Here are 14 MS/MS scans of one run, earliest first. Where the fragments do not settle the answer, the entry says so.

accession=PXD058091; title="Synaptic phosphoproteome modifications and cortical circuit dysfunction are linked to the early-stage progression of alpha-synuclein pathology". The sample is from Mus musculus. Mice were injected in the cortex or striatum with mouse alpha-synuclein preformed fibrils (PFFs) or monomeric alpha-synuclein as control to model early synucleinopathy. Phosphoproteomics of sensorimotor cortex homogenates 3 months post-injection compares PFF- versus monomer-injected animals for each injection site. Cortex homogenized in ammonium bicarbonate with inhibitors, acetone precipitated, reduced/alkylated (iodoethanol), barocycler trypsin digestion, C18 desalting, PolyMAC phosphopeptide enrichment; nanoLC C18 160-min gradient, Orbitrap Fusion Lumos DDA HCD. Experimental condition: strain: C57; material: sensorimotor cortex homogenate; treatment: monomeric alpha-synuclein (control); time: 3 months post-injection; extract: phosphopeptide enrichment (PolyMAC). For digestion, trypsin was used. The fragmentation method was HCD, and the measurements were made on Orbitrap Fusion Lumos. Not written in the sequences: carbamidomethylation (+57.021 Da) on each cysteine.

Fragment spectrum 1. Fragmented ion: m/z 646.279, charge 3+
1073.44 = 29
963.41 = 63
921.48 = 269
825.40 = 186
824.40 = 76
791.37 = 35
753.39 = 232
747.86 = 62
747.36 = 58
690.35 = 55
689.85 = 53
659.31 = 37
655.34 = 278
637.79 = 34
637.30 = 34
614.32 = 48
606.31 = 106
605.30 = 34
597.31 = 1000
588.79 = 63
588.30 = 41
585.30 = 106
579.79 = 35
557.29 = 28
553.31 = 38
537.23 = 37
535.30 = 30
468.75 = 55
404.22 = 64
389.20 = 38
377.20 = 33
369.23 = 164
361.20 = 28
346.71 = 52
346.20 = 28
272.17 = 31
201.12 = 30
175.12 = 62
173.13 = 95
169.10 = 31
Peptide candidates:
  GSNSDS[+79.9663]PPGHPAPAPSPER (prob. 90%)
Interpreted peaks: y1 (175.12), y5 (585.30), y7 (753.39), y7++ (377.20), y9 (921.48), y13++ (655.34), y14-H3PO4++ (689.85), y15-H3PO4++ (747.36), internal PPGH (389.20), y14-H3PO4++ M+1 (690.35), y15-H3PO4++ M+1 (747.86)

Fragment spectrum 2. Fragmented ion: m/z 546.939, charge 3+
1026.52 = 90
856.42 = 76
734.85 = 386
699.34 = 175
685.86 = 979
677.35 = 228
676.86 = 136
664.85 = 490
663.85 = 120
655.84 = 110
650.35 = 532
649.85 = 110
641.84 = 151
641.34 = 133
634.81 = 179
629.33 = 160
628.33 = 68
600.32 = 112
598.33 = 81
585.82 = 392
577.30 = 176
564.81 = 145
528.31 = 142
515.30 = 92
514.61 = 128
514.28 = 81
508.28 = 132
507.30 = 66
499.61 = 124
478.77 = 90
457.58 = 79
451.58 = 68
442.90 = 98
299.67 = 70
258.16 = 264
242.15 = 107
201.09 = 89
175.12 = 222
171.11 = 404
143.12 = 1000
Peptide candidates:
  GLAEDVTRTT[+79.9663]PSRR (prob. 75%)
  GLAEDVT[+79.9663]RTTPSRR (prob. 10%)
  GLAEDVTRT[+79.9663]TPSRR (prob. 10%)
Positional isomers that this scan does not fully resolve.
Interpreted peaks for the leading candidate: y1 (175.12), y4 (515.30), y4++ (258.16), y9++ (577.30), y10++ (634.81), y11++ (699.34), y12++ (734.85), b2 (171.11), b3 (242.15), y8-H3PO4++ (478.77), y9-H3PO4++ (528.31), y10-H3PO4++ (585.82), y11-H3PO4++ (650.35), y12-H3PO4++ (685.86), b10-H3PO4 (1026.52), a2 (143.12), parent-H3PO4+++ (514.28), internal AE (201.09), parent-H3PO4+++ M+1 (514.61)

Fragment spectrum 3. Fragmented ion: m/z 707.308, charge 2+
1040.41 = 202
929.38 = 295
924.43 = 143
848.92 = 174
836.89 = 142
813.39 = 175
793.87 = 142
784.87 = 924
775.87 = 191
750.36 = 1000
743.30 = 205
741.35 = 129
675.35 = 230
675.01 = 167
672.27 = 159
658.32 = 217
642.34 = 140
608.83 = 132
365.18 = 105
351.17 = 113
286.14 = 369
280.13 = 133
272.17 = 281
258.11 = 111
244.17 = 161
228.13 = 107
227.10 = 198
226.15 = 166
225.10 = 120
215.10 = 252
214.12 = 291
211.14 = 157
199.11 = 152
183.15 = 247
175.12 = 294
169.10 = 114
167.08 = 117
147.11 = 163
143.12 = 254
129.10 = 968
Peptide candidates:
  VDAAQWASSSS[+79.9663]PK (prob. 65%)
  VDAAQWASSS[+79.9663]SPK (prob. 15%)
  VDAAQWASS[+79.9663]SSPK (prob. 10%)
  VDAAQWAS[+79.9663]SSSPK (prob. 10%)
Positional isomers that this scan does not fully resolve.
Interpreted peaks for the leading candidate: y1 (147.11), y2 (244.17), y7 (743.30), y8 (929.38), b2 (215.10), b3 (286.14), y1-H2O (129.10), y2-H2O (226.15), y9-NH3 (1040.41), parent-H3PO4++ (658.32), internal DAA (258.11)

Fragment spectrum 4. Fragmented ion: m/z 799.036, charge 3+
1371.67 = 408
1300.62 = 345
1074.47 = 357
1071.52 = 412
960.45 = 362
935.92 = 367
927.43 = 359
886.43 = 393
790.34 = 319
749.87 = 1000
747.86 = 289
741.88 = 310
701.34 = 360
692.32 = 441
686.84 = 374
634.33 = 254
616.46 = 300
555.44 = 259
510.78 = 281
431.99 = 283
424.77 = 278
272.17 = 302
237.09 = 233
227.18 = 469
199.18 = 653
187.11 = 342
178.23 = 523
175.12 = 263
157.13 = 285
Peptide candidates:
  LLEATS[+79.9663]GSGGAAGTAGGAHDLSSTAR (prob. 40%)
  LLEATSGS[+79.9663]GGAAGTAGGAHDLSSTAR (prob. 25%)
  LLEAT[+79.9663]SGSGGAAGTAGGAHDLSSTAR (prob. 20%)
Positional isomers that this scan does not fully resolve.
Interpreted peaks for the leading candidate: y1 (175.12), y8 (886.43), y11 (1071.52), y14 (1300.62), y15 (1371.67), b2 (227.18), y22-H3PO4++ (935.92), a2 (199.18)

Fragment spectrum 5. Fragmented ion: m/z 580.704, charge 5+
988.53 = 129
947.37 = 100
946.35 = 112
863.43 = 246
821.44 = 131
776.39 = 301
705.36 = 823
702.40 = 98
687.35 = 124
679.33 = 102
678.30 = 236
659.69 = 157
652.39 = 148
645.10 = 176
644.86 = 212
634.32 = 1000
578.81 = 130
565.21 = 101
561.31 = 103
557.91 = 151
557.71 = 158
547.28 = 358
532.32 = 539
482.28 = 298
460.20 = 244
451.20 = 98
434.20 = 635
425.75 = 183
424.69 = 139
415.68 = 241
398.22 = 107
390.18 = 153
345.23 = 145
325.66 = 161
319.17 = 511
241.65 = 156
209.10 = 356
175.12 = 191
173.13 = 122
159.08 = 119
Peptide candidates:
  AHSAQIAKPIRPGHY[+79.9663]PASSPTAVHAVR (prob. 60%)
  AHS[+79.9663]AQIAKPIRPGHYPASSPTAVHAVR (prob. 15%)
  AHSAQIAKPIRPGHYPASS[+79.9663]PTAVHAVR (prob. 5%)
  another sequence or form (prob. 20%)
Positional isomers that this scan does not fully resolve.
Interpreted peaks for the leading candidate: y1 (175.12), y3 (345.23), y4 (482.28), y4++ (241.65), y6 (652.39), y8++ (425.75), y12+++ (398.22), b2 (209.10)

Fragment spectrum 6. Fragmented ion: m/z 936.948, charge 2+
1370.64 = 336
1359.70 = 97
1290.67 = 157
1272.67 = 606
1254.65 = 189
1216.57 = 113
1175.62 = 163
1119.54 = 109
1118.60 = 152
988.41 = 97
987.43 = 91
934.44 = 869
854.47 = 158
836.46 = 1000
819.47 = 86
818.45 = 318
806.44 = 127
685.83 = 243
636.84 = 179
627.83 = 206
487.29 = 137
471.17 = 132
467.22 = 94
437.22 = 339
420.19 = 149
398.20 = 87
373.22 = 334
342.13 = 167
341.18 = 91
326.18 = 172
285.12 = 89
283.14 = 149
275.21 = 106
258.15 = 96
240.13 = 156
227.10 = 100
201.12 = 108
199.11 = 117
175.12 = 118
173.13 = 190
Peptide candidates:
  SIGSASPGPGQPPLSS[+79.9663]PTR (prob. 85%)
  SIGSASPGPGQPPLS[+79.9663]SPTR (prob. 10%)
Positional isomers that this scan does not fully resolve.
Interpreted peaks for the leading candidate: y1 (175.12), y3 (373.22), y8 (934.44), y11 (1216.57), y13 (1370.64), y13++ (685.83), b2 (201.12), b3 (258.15), y8-H3PO4 (836.46), y11-H3PO4 (1118.60), y12-H3PO4 (1175.62), y13-H3PO4 (1272.67), y13-H3PO4++ (636.84), y14-H3PO4 (1359.70), b3-H2O (240.13), b5-H2O (398.20), a2 (173.13), internal PT (199.11), internal PGQ (283.14), internal PGPGQ (437.22)

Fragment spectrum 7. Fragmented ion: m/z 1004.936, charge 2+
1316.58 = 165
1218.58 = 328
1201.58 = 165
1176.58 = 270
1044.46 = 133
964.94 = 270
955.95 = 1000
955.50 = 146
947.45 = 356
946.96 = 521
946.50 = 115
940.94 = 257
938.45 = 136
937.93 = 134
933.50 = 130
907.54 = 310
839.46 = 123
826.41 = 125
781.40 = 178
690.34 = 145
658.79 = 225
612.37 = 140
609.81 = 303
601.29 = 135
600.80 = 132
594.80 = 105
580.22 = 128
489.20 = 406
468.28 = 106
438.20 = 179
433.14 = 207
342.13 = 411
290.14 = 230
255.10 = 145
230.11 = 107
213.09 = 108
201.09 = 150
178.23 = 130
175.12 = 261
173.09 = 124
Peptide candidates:
  [+42.0106]-TECFLPPSSS[+79.9663]PSEHRR (prob. 60%)
  [+42.0106]-TECFLPPS[+79.9663]SSPSEHRR (prob. 15%)
  [+42.0106]-TECFLPPSS[+79.9663]SPSEHRR (prob. 10%)
  another sequence or form (prob. 15%)
Positional isomers that this scan does not fully resolve.
Interpreted peaks for the leading candidate: y1 (175.12), y3 (468.28), y6 (781.40), y11 (1316.58), y11++ (658.79), b3 (433.14), b4 (580.22), y11-H3PO4 (1218.58), y11-H3PO4++ (609.81), b2-H2O (255.10), parent-H3PO4++ (955.95)

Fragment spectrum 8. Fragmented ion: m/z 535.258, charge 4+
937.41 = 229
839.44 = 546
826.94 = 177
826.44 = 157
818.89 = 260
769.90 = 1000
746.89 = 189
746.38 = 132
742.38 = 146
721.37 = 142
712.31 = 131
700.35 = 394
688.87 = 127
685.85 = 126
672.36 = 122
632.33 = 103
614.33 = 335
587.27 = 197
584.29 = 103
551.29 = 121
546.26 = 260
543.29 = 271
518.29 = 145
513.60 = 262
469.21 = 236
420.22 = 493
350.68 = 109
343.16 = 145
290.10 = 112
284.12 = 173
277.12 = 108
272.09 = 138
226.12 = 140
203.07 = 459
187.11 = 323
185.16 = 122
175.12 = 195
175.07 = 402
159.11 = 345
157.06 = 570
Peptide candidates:
  SDSVLPASHGHLPQAGS[+79.9663]LER (prob. 99%)
Interpreted peaks: y1 (175.12), y6 (712.31), y8 (937.41), y8++ (469.21), y15++ (818.89), y15+++ (546.26), b2 (203.07), b3 (290.10), y5-H3PO4 (543.29), y6-H3PO4 (614.33), y7-H3PO4 (742.38), y8-H3PO4 (839.44), y8-H3PO4++ (420.22), y13-H3PO4++ (685.85), y14-H3PO4++ (721.37), y15-H3PO4++ (769.90), y16-H3PO4++ (826.44), b3-H2O (272.09), a2 (175.07), internal SV-CO (159.11), internal SV (187.11), internal PQ (226.12), internal PASHGH (587.27), y16-H3PO4++ M+1 (826.94)

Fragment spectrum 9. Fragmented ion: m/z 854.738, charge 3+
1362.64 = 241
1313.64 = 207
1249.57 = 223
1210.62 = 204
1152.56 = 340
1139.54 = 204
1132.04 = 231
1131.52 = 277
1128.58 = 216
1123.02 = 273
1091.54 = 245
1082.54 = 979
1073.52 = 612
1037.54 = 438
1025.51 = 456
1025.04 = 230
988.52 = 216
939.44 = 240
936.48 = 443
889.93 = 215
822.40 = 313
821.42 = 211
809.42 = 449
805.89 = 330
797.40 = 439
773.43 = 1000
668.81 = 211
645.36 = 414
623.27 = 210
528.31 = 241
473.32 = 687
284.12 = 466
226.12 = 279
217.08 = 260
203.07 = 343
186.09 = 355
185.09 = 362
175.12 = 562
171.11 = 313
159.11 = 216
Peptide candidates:
  DSVNGTLARSS[+79.9663]LEDTYGAGDGLKR (prob. 30%)
  DSVNGT[+79.9663]LARSSLEDTYGAGDGLKR (prob. 30%)
  DSVNGTLARS[+79.9663]SLEDTYGAGDGLKR (prob. 30%)
  another sequence or form (prob. 10%)
Positional isomers that this scan does not fully resolve.
Interpreted peaks for the leading candidate: y1 (175.12), y4 (473.32), y6 (645.36), y8 (773.43), y9 (936.48), y10 (1037.54), y11 (1152.56), b2 (203.07), y20-H3PO4++ (1025.04), b3-H2O (284.12), internal GAG (186.09)

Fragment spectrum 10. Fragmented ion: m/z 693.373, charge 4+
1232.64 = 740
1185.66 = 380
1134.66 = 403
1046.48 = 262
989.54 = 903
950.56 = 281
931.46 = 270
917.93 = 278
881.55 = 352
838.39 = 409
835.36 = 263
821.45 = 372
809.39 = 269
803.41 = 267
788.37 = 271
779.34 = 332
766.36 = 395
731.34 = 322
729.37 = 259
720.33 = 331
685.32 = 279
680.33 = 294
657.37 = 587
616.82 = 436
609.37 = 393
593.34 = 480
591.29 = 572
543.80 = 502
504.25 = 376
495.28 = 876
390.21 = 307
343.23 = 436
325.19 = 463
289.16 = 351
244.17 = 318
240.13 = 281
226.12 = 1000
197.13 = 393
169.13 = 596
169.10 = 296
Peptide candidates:
  KLLEHAEPAPVQPQPSS[+79.9663]PQTVLPVK (prob. 85%)
  another sequence or form (prob. 15%)
Interpreted peaks: y3 (343.23), y8 (881.55), y11 (1232.64), y11++ (616.82), y13++ (729.37), b7 (821.45), b9 (989.54), b9++ (495.28), b10++ (543.80), b11 (1185.66), b11++ (593.34), b12++ (657.37), y9-H3PO4 (950.56), y11-H3PO4 (1134.66), b3-H2O++ (169.13), internal PA (169.10), internal PV (197.13), internal QP (226.12), internal PVQ (325.19)

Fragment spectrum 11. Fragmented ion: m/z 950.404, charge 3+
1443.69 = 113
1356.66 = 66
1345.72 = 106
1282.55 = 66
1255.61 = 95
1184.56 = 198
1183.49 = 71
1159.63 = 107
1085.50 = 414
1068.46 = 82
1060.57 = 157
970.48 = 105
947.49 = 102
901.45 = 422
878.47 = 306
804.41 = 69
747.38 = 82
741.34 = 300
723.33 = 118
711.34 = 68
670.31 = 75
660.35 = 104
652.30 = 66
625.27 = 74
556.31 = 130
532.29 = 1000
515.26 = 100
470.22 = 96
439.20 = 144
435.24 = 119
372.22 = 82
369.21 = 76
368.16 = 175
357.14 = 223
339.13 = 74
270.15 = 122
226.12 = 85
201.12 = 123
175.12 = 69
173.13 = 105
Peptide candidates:
  TVS[+79.9663]VEGDAPGSDLSTAVDS[+79.9663]PGSQPPYR (prob. 75%)
  TVSVEGDAPGS[+79.9663]DLSTAVDS[+79.9663]PGSQPPYR (prob. 20%)
Positional isomers that this scan does not fully resolve.
Interpreted peaks for the leading candidate: y1 (175.12), y3 (435.24), y4 (532.29), y5 (660.35), y6 (747.38), y7 (804.41), y8 (901.45), y9 (1068.46), y10 (1183.49), y11 (1282.55), b2 (201.12), y4-NH3 (515.26), y9-H3PO4 (970.48), y10-H3PO4 (1085.50), y11-H3PO4 (1184.56), y12-H3PO4 (1255.61), y13-H3PO4 (1356.66), y14-H3PO4 (1443.69), b3-H3PO4 (270.15), b4-H3PO4 (369.21), b7-H3PO4 (670.31), b8-H3PO4 (741.34), a2 (173.13), internal QP (226.12), internal PGSD (357.14), internal PGSDL (470.22)

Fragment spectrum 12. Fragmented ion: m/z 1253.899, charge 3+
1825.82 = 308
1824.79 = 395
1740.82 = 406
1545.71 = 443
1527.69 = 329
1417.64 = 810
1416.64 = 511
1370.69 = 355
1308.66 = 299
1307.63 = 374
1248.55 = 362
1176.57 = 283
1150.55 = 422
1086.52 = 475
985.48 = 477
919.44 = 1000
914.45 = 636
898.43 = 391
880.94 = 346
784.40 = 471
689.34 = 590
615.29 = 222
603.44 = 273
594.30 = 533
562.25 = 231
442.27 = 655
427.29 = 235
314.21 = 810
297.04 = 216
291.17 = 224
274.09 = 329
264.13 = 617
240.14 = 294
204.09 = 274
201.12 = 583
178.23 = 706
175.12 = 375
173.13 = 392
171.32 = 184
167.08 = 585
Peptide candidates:
  RPYTGNPQYT[+79.9663]YNNWSPPVQSNETSNGYFLER (prob. 40%)
  RPYTGNPQYTYNNWS[+79.9663]PPVQSNETSNGYFLER (prob. 40%)
  RPYTGNPQYTY[+79.9663]NNWSPPVQSNETSNGYFLER (prob. 5%)
  another sequence or form (prob. 15%)
Positional isomers that this scan does not fully resolve.
Interpreted peaks for the leading candidate: y1 (175.12), y6 (784.40), y7 (898.43), y8 (985.48), y9 (1086.52), y12 (1416.64), y15 (1740.82), y16++ (919.44), b6 (689.34), b8 (914.45), y12 M+1 (1417.64)

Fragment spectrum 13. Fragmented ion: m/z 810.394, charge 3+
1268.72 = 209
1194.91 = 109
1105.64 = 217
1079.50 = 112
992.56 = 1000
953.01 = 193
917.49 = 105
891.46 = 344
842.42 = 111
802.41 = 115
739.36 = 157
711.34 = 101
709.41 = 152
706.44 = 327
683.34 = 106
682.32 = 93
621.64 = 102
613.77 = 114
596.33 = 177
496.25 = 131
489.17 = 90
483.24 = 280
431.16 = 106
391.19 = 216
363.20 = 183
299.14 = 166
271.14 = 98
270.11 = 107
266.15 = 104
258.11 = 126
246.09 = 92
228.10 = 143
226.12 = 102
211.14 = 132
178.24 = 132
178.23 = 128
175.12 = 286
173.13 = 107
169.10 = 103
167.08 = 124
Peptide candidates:
  SAS[+79.9663]AEAANEIHYIPSVLIGGHGR (prob. 60%)
  S[+79.9663]ASAEAANEIHYIPSVLIGGHGR (prob. 30%)
Positional isomers that this scan does not fully resolve.
Interpreted peaks for the leading candidate: y1 (175.12), y5 (483.24), y6 (596.33), y7 (709.41), y10 (992.56), y11 (1105.64), y12 (1268.72), b3-H3PO4 (228.10), b4-H3PO4 (299.14), b12-H3PO4++ (613.77), internal IP (211.14)

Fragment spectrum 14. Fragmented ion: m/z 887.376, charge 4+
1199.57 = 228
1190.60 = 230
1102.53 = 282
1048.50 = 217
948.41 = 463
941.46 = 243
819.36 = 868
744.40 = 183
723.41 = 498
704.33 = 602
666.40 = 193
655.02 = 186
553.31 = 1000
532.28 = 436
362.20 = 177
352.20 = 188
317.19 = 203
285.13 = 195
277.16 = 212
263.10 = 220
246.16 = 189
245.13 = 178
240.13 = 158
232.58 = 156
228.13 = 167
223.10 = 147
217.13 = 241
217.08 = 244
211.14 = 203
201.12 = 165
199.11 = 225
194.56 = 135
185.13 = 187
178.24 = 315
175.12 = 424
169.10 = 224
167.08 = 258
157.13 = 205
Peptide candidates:
  ALLGT[+79.9663]S[+79.9663]LLLDGVESESDEEFFDAEDGDSQAAR (prob. 20%)
  ALLGTS[+79.9663]LLLDGVES[+79.9663]ESDEEFFDAEDGDSQAAR (prob. 20%)
  ALLGTS[+79.9663]LLLDGVESES[+79.9663]DEEFFDAEDGDSQAAR (prob. 20%)
  ALLGT[+79.9663]SLLLDGVES[+79.9663]ESDEEFFDAEDGDSQAAR (prob. 15%)
  another sequence or form (prob. 25%)
Positional isomers that this scan does not fully resolve.
Interpreted peaks for the leading candidate: y1 (175.12), y2 (246.16), y3 (317.19), y5 (532.28), y7 (704.33), y8 (819.36), y9 (948.41), b2 (185.13), a2 (157.13)